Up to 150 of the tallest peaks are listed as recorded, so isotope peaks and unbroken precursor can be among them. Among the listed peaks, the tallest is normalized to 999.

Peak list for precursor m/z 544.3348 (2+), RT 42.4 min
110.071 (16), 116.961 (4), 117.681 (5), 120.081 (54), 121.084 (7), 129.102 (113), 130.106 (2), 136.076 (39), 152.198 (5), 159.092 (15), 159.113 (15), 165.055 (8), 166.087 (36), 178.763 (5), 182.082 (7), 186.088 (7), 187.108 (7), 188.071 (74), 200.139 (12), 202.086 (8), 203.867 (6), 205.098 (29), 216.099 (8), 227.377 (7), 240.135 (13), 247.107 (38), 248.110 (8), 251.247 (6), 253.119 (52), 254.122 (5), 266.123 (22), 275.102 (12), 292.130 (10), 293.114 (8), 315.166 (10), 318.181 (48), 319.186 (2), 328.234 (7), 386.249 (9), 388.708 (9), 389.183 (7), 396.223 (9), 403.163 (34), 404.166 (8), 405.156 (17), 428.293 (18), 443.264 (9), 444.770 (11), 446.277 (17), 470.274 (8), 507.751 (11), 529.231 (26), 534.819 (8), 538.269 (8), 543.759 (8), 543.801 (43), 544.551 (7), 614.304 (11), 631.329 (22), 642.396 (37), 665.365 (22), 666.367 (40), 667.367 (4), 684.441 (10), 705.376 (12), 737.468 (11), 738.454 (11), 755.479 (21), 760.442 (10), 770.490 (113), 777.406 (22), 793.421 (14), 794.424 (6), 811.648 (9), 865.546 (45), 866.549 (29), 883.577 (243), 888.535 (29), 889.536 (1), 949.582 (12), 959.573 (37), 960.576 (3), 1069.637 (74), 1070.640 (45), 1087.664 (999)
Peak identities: y1 at 205.098, y2 at 318.181, y3 at 446.277, y6 at 760.442, y7 at 888.535, y7^2+ at 444.770, y8 at 959.573, b2 at 200.139, b3 at 328.234, b6 at 642.396, b7 at 770.490, b8 at 883.577, prec at 1087.664, TNV internal at 315.166, KTNV internal at 443.264, immonium W at 159.092, y2 iso1 at 319.186, y7 iso1 at 889.536, y8 iso1 at 960.576
Match: KAKTNVKLW (confident, 99%)
Elemental formula: C51H86N14O12 | Calculated mass: 1086.6550 Da | Precursor error: +0.1 ppm | Backbone bonds with an ion: 6 of 8 | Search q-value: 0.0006 | Observed mass: 1086.655 Da

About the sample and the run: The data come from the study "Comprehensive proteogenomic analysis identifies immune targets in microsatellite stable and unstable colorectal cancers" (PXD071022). The sample was obtained from Homo sapiens. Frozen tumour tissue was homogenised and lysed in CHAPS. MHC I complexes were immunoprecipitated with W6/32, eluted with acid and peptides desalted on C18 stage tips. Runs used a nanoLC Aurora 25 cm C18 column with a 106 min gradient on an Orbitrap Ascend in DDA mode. Sample details: material: primary tumor tissue (colon); clinical group: colorectal adenocarcinoma; extract: HLA class I peptides (W6/32 immunoprecipitation). Digestion: none; peptides measured without protease treatment. The instrument used was Orbitrap Ascend.